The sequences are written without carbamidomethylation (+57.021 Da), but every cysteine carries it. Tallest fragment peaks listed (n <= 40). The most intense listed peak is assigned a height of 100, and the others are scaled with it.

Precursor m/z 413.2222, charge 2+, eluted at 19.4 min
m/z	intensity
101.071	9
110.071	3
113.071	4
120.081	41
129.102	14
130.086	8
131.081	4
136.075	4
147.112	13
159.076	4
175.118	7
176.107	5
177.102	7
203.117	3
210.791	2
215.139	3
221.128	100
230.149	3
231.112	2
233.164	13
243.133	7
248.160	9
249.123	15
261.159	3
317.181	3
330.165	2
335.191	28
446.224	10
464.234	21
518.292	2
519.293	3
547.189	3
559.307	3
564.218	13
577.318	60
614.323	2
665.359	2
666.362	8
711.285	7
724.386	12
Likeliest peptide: TFIESTK
Certainty: confident
Modifications: none; Formula: C37H60N8O13; Calculated mass: 824.4280 Da; Error: +2.3 ppm; Intensity explained: 80%; Protein: Ubiquitin carboxyl-terminal hydrolase (LOC116287341, A0A6P8H347); Location: 121-127; Measured neutral mass: 824.430 Da
Peaks accounted for:
m/z 147.112: y1
m/z 248.160: y2
m/z 335.191: y3
m/z 464.234: y4
m/z 577.318: y5
m/z 724.386: y6
m/z 249.123: b2
m/z 129.102: y1-18
m/z 130.086: y1-17
m/z 230.149: y2-18
m/z 317.181: y3-18
m/z 446.224: y4-18
m/z 559.307: y5-18
m/z 231.112: b2-18
m/z 221.128: a2
m/z 215.139: int(IE-28)
m/z 233.164: int(FI-28)
m/z 243.133: int(IE)
m/z 261.159: int(FI)
m/z 330.165: int(IES)
m/z 120.081: immonium F

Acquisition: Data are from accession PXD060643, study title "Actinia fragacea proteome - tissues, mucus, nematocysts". The sample originates from Actinia fragacea. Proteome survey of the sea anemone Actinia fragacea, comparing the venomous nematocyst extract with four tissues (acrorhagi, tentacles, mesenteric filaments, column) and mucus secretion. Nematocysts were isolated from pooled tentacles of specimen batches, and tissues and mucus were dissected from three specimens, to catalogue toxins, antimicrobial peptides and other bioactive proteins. Sample conditions: material: nematocysts; extract: SDT buffer protein extract, trypsin digest. Cleavage enzyme: trypsin. For these measurements the instrument was Q Exactive HF.